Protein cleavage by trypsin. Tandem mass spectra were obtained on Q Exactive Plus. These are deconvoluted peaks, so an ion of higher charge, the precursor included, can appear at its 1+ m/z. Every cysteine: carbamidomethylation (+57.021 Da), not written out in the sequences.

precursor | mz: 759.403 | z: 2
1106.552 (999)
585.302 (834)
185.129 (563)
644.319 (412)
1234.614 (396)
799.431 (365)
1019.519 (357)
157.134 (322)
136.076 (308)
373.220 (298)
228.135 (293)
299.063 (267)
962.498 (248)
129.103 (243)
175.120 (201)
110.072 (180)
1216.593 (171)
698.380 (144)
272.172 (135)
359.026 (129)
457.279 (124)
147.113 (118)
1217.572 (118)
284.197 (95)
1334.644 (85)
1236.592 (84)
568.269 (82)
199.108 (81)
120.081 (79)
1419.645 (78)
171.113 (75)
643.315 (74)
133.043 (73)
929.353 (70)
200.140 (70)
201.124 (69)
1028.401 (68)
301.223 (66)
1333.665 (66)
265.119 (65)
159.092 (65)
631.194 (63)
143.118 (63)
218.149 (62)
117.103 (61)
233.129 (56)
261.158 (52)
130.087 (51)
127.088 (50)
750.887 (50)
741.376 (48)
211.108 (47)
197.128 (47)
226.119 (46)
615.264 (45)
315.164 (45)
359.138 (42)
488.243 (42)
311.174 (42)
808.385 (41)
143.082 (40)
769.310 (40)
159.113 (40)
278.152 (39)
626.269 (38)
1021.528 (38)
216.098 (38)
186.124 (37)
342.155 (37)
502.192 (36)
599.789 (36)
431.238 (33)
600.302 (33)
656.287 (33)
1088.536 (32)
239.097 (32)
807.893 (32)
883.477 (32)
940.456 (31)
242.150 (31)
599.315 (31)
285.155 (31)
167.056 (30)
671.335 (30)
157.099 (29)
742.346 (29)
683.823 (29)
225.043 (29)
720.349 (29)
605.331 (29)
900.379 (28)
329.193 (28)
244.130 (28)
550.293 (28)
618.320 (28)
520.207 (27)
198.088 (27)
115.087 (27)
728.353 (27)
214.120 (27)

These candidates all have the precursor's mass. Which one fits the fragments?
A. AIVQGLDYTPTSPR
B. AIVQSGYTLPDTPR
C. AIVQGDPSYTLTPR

Chosen: B (AIVQSGYTLPDTPR). Matched b and y ion counts: 7 for A, 14 for B and 8 for C.

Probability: 0.99
Fragment matches: 1106.552 y10; 585.302 y5; 185.129 b2; 1234.614 y11; 799.431 y7; 1019.519 y9; 157.134 a2; 136.076 immonium Y; 373.220 y3; 228.135 internal VQ; 962.498 y8; 175.120 y1; 1216.593 y11-H2O; 698.380 y6; 272.172 y2; 1217.572 y11-NH3; 284.197 b3; 568.269 y5-NH3; 199.108 internal TP; 171.113 internal TP-CO; 200.140 internal VQ-CO; 1333.665 y12; 265.119 internal YT; 750.887 prec-NH3^2; 315.164 internal VQS; 488.243 y4; 216.098 internal QS; 1088.536 y10-H2O; 198.088 internal QS-H2O